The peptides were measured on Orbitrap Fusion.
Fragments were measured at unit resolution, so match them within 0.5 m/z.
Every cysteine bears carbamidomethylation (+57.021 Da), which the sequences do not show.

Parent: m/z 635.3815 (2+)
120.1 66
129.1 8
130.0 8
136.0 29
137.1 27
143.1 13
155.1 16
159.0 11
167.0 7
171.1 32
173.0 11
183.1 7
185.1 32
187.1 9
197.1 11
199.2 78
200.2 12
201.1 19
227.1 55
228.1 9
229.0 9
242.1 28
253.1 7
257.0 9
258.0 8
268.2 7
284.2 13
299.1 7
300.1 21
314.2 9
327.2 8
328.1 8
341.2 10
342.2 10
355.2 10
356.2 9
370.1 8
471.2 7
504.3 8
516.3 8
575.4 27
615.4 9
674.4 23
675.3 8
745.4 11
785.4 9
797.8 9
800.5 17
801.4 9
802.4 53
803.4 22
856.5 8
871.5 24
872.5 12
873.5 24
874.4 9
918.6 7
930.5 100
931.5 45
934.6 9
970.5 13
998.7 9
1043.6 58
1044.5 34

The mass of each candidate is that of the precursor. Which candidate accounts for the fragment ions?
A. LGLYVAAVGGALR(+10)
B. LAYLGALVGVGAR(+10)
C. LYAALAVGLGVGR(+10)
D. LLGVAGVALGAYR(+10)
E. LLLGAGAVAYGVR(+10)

Answer: E, LLLGAGAVAYGVR(+10). Count the b and y ions that match: 4 for A, 4 for B, 6 for C, 4 for D and 12 for E.

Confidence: 99%
Fragment ions: 136.0 Imm-Y, 167.0 y(1)-H2O, 185.1 y(1), 199.2 a(2), 227.1 b(2), 284.2 y(2), 341.2 y(3), 504.3 y(4), 575.4 y(5), 674.4 y(6), 675.3 y(6) isotope, 745.4 y(7), 785.4 y(8)-NH3, 802.4 y(8), 803.4 y(8) isotope, 873.5 y(9), 874.4 y(9) isotope, 930.5 y(10), 931.5 y(10) isotope, 1043.6 y(11), 1044.5 y(11) isotope